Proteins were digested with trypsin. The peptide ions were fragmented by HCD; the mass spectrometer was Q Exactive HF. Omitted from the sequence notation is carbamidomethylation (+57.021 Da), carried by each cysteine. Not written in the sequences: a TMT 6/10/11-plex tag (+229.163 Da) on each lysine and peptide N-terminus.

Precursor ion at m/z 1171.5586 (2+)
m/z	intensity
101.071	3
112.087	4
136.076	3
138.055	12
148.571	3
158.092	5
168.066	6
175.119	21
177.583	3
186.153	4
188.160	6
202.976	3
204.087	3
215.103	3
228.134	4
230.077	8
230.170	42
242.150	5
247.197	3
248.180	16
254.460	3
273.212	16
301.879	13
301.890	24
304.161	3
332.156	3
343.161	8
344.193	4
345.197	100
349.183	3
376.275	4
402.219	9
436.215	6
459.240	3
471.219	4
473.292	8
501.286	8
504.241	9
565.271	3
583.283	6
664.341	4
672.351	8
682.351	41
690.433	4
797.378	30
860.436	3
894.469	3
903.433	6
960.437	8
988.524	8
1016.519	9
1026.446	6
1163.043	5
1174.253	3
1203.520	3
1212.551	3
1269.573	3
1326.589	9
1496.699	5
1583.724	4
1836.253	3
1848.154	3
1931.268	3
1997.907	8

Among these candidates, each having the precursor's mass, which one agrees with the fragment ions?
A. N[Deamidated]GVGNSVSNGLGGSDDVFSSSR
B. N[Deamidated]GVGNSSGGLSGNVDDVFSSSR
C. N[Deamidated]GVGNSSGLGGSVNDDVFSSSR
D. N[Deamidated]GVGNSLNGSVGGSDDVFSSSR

The answer is N[Deamidated]GVGNSSGLGGSVNDDVFSSSR, option C.

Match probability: 99%
Assignments: 112.087 -> Imm-R-NH3, 158.092 -> y1-NH3, 175.119 -> y1, 215.103 -> DV internal, 228.134 -> GLG internal, 230.077 -> ND internal, 230.170 -> tag ion, 332.156 -> y3-NH3, 345.197 -> b1, 349.183 -> y3, 402.219 -> b2, 436.215 -> y4, 473.292 -> a3, 501.286 -> b3, 565.271 -> y5-H2O, 583.283 -> y5, 664.341 -> y6-H2O, 672.351 -> b5, 682.351 -> y6, 797.378 -> y7, 903.433 -> b8, 988.524 -> a9, 1016.519 -> b9, 1026.446 -> y9, 1163.043 -> precursor-NH3 2+, 1212.551 -> y11, 1269.573 -> y12, 1326.589 -> y13, 1496.699 -> y15, 1583.724 -> y16, 1997.907 -> y21